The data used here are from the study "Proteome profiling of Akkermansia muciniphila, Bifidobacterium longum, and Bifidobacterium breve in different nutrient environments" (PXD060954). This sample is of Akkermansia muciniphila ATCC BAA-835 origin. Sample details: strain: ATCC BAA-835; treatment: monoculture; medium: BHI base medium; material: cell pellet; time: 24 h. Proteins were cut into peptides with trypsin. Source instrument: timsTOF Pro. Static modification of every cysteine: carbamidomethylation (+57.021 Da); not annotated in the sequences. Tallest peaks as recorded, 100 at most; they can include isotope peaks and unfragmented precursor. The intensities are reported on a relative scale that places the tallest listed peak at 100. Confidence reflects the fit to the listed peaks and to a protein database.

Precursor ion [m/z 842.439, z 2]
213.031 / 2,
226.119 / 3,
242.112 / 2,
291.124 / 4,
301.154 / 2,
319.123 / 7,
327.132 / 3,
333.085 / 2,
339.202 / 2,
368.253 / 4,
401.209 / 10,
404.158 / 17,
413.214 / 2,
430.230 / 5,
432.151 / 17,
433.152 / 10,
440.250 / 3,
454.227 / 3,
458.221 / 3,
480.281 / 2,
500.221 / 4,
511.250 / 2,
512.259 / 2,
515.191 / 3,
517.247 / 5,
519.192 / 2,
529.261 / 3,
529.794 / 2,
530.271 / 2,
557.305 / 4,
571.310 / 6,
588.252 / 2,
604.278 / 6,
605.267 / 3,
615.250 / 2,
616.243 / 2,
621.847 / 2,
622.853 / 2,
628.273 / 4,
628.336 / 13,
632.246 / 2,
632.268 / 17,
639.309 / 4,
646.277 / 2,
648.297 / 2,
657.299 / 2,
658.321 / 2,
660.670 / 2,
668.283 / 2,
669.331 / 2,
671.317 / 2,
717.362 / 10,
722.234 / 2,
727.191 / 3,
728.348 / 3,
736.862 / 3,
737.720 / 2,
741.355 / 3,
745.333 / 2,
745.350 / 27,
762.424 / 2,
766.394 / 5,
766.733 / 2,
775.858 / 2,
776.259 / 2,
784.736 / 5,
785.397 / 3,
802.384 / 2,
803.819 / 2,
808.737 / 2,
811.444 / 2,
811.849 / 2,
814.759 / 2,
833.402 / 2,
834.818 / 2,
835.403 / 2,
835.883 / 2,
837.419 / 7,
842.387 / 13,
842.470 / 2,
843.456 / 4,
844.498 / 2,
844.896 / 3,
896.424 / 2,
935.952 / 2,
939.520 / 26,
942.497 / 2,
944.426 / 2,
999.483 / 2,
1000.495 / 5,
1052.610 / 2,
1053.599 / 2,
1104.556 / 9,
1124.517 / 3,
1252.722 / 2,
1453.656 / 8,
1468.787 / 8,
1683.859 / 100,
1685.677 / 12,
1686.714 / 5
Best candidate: CDGVSLLPTLAGVPER
Confidence: near certain, 99%
Mods: only the fixed ones
Chemical formula: C72H122N20O24S
Share of listed intensity explained: 51%
Backbone bonds with an ion: 9 of 15
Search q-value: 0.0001
From protein: Sulfatase (Amuc_0953, B2UQQ0)
Taxon: Akkermansia muciniphila
Interpreted peaks: y3 at 401.21 | y5 at 557.31 | y6 at 628.34 | y9 at 939.52 | y10 at 1052.61 | y12 at 1252.72 | y15^2 at 762.42 | b3 at 333.09 | b4 at 432.15 | b5 at 519.19 | b6 at 632.27 | b7 at 745.35 | a4 at 404.16 | a6 at 604.28 | a7 at 717.36 | parent at 1683.86 | internal PTLAG at 440.25 | b4 13C at 433.15